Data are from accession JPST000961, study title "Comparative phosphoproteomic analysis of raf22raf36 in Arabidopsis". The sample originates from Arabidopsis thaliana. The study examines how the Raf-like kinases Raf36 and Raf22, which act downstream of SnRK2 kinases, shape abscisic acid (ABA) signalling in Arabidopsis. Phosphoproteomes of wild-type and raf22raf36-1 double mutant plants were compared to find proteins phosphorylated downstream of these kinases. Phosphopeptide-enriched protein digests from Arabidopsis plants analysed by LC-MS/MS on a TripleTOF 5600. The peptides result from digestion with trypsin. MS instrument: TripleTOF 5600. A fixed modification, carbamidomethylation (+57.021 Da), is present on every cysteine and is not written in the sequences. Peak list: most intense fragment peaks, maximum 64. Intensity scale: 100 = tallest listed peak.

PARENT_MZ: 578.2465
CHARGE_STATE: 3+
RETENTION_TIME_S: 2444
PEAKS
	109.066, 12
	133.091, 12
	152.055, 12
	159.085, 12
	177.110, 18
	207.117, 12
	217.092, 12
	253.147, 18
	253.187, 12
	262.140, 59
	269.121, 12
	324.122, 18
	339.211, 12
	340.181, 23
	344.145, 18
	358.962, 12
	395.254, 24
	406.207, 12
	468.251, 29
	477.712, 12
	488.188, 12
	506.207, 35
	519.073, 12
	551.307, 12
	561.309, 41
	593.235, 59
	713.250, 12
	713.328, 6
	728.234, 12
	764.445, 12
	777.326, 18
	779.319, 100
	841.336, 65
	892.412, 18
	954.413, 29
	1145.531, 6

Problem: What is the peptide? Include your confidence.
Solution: IRS[+79.9663]EM[+15.9949]QIWSEDDK
Match confidence: 0.99
Alternative assignments: -

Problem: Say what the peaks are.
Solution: 262.140: y2 | 506.207: y4 | 593.235: y5 | 779.319: y6 | 892.412: y7 | 841.336: b6 | 954.413: b7 | 477.712: b7(2+) | 339.211: b3-98 | 468.251: b4-98 | 777.326: b6-64

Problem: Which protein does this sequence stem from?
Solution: Sucrose-phosphate synthase 4 (SPS4, F4JLK2), residues 178 to 190 (not unique: other genes encoding it, 4).

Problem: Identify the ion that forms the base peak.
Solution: m/z 779.319 is y6: the last 6 residues (WSEDDK), charge 1+.

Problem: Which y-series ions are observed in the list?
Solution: y2, y4, y5, y6 and y7.